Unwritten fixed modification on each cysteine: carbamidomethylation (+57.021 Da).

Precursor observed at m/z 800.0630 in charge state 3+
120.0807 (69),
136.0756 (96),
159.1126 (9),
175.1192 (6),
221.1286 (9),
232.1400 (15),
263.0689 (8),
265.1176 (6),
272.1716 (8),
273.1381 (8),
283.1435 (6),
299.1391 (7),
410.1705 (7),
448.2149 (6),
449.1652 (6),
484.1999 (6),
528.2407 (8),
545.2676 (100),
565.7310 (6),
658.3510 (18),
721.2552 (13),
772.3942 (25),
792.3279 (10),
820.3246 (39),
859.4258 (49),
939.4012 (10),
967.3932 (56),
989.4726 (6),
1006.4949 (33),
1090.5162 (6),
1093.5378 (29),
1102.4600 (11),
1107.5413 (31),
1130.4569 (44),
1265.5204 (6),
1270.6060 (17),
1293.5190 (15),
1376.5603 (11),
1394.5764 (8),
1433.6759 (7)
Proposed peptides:
1) SVDM[+15.9949]IILLTDGMPNSGESHLPR | 40%
2) SVDMIILLTDGM[+15.9949]PNSGESHLPR | 20%
Neutral mass: 2397.167 Da
Annotated peaks under the best match:
120.0807 (69) ?,
136.0756 (96) ?,
159.1126 (9) a2,
175.1192 (6) y1,
221.1286 (9) ?,
232.1400 (15) ?,
263.0689 (8) ?,
265.1176 (6) ?,
272.1716 (8) y2,
273.1381 (8) ?,
283.1435 (6) ?,
299.1391 (7) ?,
410.1705 (7) ?,
448.2149 (6) ?,
449.1652 (6) b4,
484.1999 (6) ?,
528.2407 (8) ?,
545.2676 (100) ?,
565.7310 (6) ?,
658.3510 (18) ?,
721.2552 (13) ?,
772.3942 (25) ?,
792.3279 (10) ?,
820.3246 (39) ?,
859.4258 (49) ?,
939.4012 (10) ?,
967.3932 (56) ?,
989.4726 (6) ?,
1006.4949 (33) ?,
1090.5162 (6) ?,
1093.5378 (29) y10,
1102.4600 (11) ?,
1107.5413 (31) ?,
1130.4569 (44) ?,
1265.5204 (6) ?,
1270.6060 (17) ?,
1293.5190 (15) ?,
1376.5603 (11) ?,
1394.5764 (8) ?,
1433.6759 (7) ?
Likely interfering peptide: SRDDSCVFYYTFSNLPSEGR (3+, m/z 800.69): y2 232.1400; y4 448.2149; y5 545.2676; y6 658.3510; b6 721.2552; y7 772.3942; b7 820.3246; y8 859.4258; b8 967.3932; y9 1006.4949; y10 1107.5413; b9 1130.4569; y11 1270.6060; b10 1293.5190; b11 1394.5764; y12 1433.6759

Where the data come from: The sample under study is from Dicentrarchus labrax. Digestion: trypsin. The instrument used was Orbitrap Exploris 480.